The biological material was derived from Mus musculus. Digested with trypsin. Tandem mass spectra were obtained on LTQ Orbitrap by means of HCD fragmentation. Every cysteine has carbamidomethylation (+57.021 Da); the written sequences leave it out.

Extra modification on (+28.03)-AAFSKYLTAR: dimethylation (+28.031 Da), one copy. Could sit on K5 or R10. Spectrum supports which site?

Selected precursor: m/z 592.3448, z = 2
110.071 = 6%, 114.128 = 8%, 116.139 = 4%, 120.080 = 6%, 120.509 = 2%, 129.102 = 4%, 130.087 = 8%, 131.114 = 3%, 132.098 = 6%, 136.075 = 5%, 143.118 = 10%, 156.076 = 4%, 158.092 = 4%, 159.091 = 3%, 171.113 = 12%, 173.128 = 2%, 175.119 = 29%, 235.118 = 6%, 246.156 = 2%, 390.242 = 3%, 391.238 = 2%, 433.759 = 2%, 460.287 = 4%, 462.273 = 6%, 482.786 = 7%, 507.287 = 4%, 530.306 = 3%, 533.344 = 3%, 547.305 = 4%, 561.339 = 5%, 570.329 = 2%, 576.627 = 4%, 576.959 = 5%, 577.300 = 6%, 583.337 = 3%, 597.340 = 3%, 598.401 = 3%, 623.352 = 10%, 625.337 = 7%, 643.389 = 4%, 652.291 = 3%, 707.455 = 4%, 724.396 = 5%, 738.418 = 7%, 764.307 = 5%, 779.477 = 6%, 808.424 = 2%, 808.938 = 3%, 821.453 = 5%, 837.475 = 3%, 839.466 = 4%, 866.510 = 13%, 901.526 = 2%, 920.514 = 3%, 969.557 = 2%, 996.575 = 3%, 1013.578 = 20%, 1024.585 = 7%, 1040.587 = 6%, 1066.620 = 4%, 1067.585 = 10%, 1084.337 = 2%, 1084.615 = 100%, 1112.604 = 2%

The site of modification is K5; the peptide is (+28.03)-AAFSK(+28.03)YLTAR. There is a fit between y1 at 175.119, b5 at 561.339 and y5 at 623.352 and K5, and none between y1 at 175.119, b5 at 561.339 and y5 at 623.352 and R10.

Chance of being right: 90%
Matched peaks: 120.080 [imm F]; 136.075 [imm Y]; 143.118 [a2]; 158.092 [y1-NH3]; 171.113 [b2]; 175.119 [y1]; 246.156 [y2]; 390.242 [y6^2]; 433.759 [y7^2]; 460.287 [y4]; 462.273 [int AFSK(+28.03)]; 533.344 [a5]; 561.339 [b5]; 583.337 [prec-H2O^2]; 623.352 [y5]; 724.396 [b6]; 779.477 [y6]; 866.510 [y7]; 1013.578 [y8]; 1067.585 [y9-NH3]; 1084.615 [y9]